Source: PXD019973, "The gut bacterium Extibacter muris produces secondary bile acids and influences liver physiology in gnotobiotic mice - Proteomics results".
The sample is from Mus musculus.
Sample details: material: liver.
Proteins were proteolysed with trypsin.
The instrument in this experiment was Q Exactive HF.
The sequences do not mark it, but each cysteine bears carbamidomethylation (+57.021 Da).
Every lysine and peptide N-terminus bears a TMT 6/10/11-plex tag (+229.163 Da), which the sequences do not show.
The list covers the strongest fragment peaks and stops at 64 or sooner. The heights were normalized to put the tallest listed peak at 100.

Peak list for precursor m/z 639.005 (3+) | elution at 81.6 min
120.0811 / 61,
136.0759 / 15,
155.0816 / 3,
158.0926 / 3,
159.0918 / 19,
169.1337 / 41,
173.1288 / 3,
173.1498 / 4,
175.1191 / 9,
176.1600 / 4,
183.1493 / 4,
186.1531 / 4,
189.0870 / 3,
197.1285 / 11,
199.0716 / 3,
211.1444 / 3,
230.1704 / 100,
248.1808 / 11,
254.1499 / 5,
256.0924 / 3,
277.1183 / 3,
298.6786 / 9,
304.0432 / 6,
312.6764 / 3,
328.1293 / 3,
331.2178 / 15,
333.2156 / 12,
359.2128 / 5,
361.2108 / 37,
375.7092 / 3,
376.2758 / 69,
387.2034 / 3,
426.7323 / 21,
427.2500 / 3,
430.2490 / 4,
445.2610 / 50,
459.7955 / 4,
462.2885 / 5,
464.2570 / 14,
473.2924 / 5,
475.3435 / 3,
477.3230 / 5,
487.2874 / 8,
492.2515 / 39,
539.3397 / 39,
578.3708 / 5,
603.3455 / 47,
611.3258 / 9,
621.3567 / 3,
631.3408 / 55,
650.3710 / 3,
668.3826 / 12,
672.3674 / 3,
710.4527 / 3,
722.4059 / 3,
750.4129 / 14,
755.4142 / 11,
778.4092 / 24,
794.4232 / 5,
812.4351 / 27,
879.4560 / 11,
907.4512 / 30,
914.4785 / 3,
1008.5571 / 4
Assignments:
- 376.2758: y1
- 539.3397: y2
- 668.3826: y3
- 755.4142: y4
- 812.4351: y5
- 1008.5571: y7
- 331.2178: b1
- 445.2610: b2
- 631.3408: b3
- 778.4092: b4
- 907.4512: b5
- 650.3710: y3-H2O
- 794.4232: y5-H2O
- 427.2500: b2-H2O
- 603.3455: a3
- 750.4129: a4
- 879.4560: a5
- 169.1337: int. PV-CO
- 197.1285: int. PV
- 254.1499: int. PVG
- 277.1183: int. FE
- 120.0811: imm F
- 136.0759: imm Y
- 159.0918: imm W
- 230.1704: whole tag
Hits:
#1 TNWFEPVGSEYK, 99%
Mods: only the fixed ones
Molecular formula: C84[13C]8H133N17[15N]2O25
Calculated mass: 1913.9929 Da
Explained intensity: 71%